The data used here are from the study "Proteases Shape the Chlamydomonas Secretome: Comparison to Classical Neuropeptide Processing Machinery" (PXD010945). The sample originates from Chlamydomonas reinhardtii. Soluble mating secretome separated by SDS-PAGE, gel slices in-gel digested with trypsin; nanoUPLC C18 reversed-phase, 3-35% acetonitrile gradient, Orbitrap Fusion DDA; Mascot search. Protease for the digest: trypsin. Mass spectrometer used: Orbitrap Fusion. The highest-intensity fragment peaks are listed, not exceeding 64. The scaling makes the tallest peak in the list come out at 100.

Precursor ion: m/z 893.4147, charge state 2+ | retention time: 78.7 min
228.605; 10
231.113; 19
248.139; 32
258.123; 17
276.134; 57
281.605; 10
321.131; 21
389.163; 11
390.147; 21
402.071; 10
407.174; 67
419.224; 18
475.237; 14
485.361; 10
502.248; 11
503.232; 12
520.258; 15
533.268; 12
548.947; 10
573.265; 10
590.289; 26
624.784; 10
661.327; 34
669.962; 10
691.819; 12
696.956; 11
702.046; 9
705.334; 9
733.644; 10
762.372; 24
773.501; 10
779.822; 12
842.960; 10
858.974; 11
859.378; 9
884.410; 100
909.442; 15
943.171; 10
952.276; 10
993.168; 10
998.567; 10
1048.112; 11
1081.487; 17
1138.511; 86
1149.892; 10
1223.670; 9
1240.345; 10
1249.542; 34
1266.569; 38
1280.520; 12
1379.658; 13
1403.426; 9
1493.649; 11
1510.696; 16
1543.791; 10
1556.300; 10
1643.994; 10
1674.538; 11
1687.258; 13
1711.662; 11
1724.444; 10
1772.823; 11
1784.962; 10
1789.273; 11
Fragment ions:
y5 419.224
y6 533.268
y7 590.289
y8 661.327
y10 909.442
y12 1081.487
y13 1138.511
y14 1266.569
y15 1379.658
y16 1510.696
b2 276.134
b3 407.174
b4 520.258
b6 705.334
y7-NH3 573.265
y14-NH3 1249.542
y14-H2O++ 624.784
b2-H2O 258.123
b3-H2O 389.163
b3-NH3 390.147
b4-H2O 502.248
b4-NH3 503.232
b8-H2O 859.378
a2 248.139
prec-H2O++ 884.410
Sequence: QFMIQGGDFTAGNGTGGK
Confidence: firm
Runners-up: none in contention
Molecular formula: C76H116N22O26S
Share of listed intensity explained: 61%
Protein's organism: Chlamydomonas reinhardtii